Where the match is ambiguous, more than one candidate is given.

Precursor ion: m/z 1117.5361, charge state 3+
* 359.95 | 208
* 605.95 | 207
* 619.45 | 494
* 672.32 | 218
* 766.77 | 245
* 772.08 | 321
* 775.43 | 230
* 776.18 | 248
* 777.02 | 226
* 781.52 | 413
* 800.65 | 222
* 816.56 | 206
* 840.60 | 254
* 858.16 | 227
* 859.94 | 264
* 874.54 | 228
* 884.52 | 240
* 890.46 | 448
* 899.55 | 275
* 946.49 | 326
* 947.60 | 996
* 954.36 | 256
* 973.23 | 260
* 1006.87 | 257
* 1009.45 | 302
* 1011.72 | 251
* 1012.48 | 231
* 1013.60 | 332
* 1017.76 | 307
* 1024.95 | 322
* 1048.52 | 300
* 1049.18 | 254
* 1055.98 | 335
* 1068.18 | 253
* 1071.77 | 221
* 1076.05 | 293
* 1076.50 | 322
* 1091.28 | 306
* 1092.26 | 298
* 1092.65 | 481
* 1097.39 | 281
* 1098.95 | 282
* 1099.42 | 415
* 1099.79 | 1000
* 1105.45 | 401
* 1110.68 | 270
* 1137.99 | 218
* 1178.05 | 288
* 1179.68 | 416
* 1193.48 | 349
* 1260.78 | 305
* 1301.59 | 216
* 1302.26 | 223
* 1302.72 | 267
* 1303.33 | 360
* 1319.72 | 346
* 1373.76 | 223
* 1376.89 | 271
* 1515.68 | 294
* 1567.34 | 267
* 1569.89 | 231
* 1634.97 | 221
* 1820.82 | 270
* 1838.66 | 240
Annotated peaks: {"619.45": "y7", "359.95": "y8^2", "775.43": "y9", "890.46": "y10", "947.60": "y11", "1302.72": "y15", "1569.89": "y18", "1009.45": "b9", "1110.68": "b10", "1024.95": "b20^2", "1567.34": "b33^2", "1099.79": "y13-H2O", "1092.65": "b10-H2O"}
Peptide matches:
#1 TPGHPEFGWTPGVESTTGPLGQGIGN[+0.9840]GVGMAAAAK (0.85)
Modified residues: deamidation on N26; Formula: C147H224N40O48S; Mass error: -5.2 ppm; Bonds covered: 10 of 34; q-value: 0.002; Protein: Transketolase (AB1Y20_001619, A0AB34K965); Residues: 143-177; Residues whose order the peaks leave open: T1-W9, P11-T17, G18-L20, G21-I24, G29-A33, A34-K35

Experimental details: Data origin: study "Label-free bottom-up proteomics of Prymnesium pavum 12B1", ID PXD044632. The material is from Prymnesium parvum. Sample details: strain: 12B1; material: lyophilized cell pellet; extract: tryptic peptides (urea/SDS lysate). The protease used was trypsin. Fragment spectra were generated by CID and measured on Orbitrap Fusion. The fragment scans are low resolution (about ±0.5 m/z).